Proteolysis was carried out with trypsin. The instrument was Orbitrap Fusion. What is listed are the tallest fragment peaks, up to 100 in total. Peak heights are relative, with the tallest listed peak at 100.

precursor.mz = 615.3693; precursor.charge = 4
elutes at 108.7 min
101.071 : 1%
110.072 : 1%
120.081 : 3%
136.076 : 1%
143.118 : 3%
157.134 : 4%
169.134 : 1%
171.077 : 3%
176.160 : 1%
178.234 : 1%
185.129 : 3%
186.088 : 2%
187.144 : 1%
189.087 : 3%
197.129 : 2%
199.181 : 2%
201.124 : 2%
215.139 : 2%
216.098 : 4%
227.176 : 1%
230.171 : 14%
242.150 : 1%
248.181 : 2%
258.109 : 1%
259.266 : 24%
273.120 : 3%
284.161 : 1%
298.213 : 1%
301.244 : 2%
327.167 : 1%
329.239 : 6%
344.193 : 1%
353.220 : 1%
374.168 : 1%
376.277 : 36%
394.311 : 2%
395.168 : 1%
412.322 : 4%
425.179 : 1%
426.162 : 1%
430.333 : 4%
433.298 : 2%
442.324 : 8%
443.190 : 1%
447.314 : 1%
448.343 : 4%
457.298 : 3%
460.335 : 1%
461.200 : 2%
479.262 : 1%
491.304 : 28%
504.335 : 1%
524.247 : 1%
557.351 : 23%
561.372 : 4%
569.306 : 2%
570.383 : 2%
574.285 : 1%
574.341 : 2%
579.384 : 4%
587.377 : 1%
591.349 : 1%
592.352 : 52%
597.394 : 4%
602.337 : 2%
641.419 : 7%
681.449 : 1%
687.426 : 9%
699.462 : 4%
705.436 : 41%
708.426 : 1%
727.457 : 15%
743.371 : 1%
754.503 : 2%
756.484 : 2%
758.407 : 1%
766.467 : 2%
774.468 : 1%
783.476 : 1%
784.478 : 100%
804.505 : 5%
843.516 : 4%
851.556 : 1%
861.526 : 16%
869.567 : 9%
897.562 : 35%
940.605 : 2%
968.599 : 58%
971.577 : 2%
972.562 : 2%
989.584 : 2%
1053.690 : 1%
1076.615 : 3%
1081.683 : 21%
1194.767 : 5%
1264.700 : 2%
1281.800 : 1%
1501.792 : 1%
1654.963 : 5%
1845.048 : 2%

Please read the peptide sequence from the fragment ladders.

Since the precursor at m/z 615.3693 has charge 4+, its neutral mass is 2457.448 Da.

y series | from C-terminus | start H2O + H+ (19.018):
y1 376.277: +357.259 = K(+229.16)
y2 491.304: +115.027 = D
y3 592.352: +101.048 = T
y4 705.436: +113.084 = L/I
y5 804.505: +99.069 = V
y6 861.526: +57.021 = G
y7 989.584: +128.058 = Q
y8 1076.615: +87.031 = S
y10 1264.700: +188.085 = a gap consistent with S + T
What remains between the final y ion and the whole peptide (MH+)? 1193.76 = a gap of unknown composition

b series, read from the N-terminus, starting from a proton (1.007):
b1 329.239: +328.232 = V with the terminal +229.16
b2 442.324: +113.085 = L/I
b3 557.351: +115.027 = perhaps D
b5 727.457: +170.106 = a gap consistent with A + V, or G + L/I
b6 784.478: +57.021 = G
b7 897.562: +113.084 = L/I
b8 968.599: +71.037 = A
b9 1081.683: +113.084 = L/I
b10 1194.767: +113.084 = L/I
b11 1281.800: +87.033 = S
b ion 1654.963: +373.163 = a gap of unknown composition

b 1281.800 plus y 1076.615 differs from the neutral mass plus two protons by 101.05 = T

The steps fix (+229.16)-VL<gap 115.027><gap 170.106>GLALLSTSQGVLTDK(+229.16), where a mass stands for residues that they leave open. Leu and Ile weigh the same, so both are written L.

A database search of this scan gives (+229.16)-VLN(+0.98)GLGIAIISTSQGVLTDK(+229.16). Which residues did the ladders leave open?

The gap of 115.027 is N(+0.98), calculated 115.027.
The gap of 170.106 is GL, calculated 170.106.
The peptide's calculated mass is 2457.446 Da.

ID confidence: 0.99
Peak identities: 101.071 = immonium Q, 157.134 = int(IA-CO), 171.077 = int(ST-H2O), 185.129 = int(IA), 186.088 = int(QG), 187.144 = int(LT-CO), 189.087 = int(ST), 197.129 = int(LT-H2O), 199.181 = int(II-CO), 201.124 = int(IS), 215.139 = int(LT), 216.098 = int(SQ), 227.176 = int(II), 230.171 = whole tag, 242.150 = int(GIA), 273.120 = int(SQG), 298.213 = int(IAI), 301.244 = a1, 329.239 = b1, 353.220 = y4++, 374.168 = int(TSQG), 376.277 = y1, 442.324 = b2, 491.304 = y2, 557.351 = b3, 574.341 = y3-H2O, 592.352 = y3, 687.426 = y4-H2O, 699.462 = a5, 705.436 = y4, 727.457 = b5, 756.484 = a6, 766.467 = b6-H2O, 784.478 = b6, 804.505 = y5, 843.516 = y6-H2O, 861.526 = y6, 869.567 = a7, 897.562 = b7, 940.605 = a8, 968.599 = b8, 971.577 = y7-H2O, 972.562 = y7-NH3, 989.584 = y7, 1053.690 = a9, 1076.615 = y8, 1081.683 = b9, 1194.767 = b10, 1264.700 = y10, 1281.800 = b11, 1654.963 = b15